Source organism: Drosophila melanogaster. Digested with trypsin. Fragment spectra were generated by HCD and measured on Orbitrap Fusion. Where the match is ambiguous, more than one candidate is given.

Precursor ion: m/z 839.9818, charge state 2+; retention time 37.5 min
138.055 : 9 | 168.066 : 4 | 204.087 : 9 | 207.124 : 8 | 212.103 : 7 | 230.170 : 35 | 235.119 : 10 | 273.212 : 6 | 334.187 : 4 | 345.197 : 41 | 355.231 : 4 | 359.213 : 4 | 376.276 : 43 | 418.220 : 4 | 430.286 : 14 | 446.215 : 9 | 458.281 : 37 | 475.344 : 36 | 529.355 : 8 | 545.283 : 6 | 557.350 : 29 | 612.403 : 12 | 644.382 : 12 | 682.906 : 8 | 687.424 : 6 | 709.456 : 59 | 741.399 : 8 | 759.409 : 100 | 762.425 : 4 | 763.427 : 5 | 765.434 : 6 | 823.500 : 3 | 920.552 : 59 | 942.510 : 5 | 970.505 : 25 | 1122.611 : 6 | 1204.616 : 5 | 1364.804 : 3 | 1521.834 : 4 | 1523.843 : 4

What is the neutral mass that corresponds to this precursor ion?
Evaluating 2 × (m/z − 1.00728) gives 1677.949 Da.

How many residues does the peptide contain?
Its length is 11 residues.

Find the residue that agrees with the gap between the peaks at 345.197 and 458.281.
Between the peaks lies a gap of 113.084, matching leucine or isoleucine (L/I), for which the residue mass is 113.084.

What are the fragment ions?
376.276 (y1+ +K[TMT6plex]), 475.344 (y2+ +V), 612.403 (y3+ +H), 709.456 (y4+ +P), 823.500 (y5+ +N), 920.552 (y6+ +P), 1122.611 (y8+ +SD), 345.197 (b1+ +[TMT6plex]-D), 458.281 (b2+ +L), 557.350 (b3+ +V), 644.382 (b4+ +S), 759.409 (b5+ +D), 970.505 (b7+ +PN), 1204.616 (b9+ +PH), 741.399 (b5-H2O+), 430.286 (a2+), 529.355 (a3+), 942.510 (a7+), 207.124 (int PH-CO), 212.103 (int PN), 235.119 (int PH), 334.187 (int PHV), 446.215 (int PNPH), 545.283 (int PNPHV), 230.170 (cleaved tag)

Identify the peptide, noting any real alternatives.
[TMT6plex]-DLVSDPNPHVK[TMT6plex]
Est. probability: 99%

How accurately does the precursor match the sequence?
Theory gives m/z 839.9801; the error is then +2.1 ppm.

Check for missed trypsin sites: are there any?
Zero.

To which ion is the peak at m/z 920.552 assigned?
It is y6+ at m/z 920.552: the last 6 residues (PNPHVK), charge 1+.

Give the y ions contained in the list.
y1, y2, y3, y4, y5, y6 and y8.